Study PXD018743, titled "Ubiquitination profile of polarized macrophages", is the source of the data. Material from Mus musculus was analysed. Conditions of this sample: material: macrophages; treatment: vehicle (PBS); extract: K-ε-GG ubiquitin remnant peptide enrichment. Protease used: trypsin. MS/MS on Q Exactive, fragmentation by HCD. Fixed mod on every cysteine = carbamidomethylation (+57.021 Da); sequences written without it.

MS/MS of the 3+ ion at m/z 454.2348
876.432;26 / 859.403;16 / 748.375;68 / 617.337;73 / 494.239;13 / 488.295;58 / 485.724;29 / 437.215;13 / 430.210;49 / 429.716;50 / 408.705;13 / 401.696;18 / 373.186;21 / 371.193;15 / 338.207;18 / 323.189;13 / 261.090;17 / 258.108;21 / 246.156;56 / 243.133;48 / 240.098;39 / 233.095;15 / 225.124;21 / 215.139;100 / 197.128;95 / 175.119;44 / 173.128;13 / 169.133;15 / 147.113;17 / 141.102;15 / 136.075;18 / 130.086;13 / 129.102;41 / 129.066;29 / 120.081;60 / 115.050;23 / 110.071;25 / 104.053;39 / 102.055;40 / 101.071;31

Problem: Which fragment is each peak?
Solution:
175.12 → y1
246.16 → y2
488.30 → y3
617.34 → y4
748.38 → y5
876.43 → y6
243.13 → b2
859.40 → y6-NH3
429.72 → y6-H2O 2+
430.21 → y6-NH3 2+
494.24 → y7-H2O 2+
225.12 → b2-H2O
338.21 → b3-H2O
102.06 → a1
215.14 → a2
233.10 → internal ME-CO
240.10 → internal EQ-H2O
258.11 → internal EQ
261.09 → internal ME
371.19 → internal LEQ
101.07 → immonium Q
104.05 → immonium M

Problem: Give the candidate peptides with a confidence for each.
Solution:
- ELLEQMEK(gg)AR: confident, 99%

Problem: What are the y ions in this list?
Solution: y1, y2, y3, y4, y5 and y6.

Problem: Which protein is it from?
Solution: Unconventional myosin-VIIa (Myo7a, P97479), residues 924 to 933.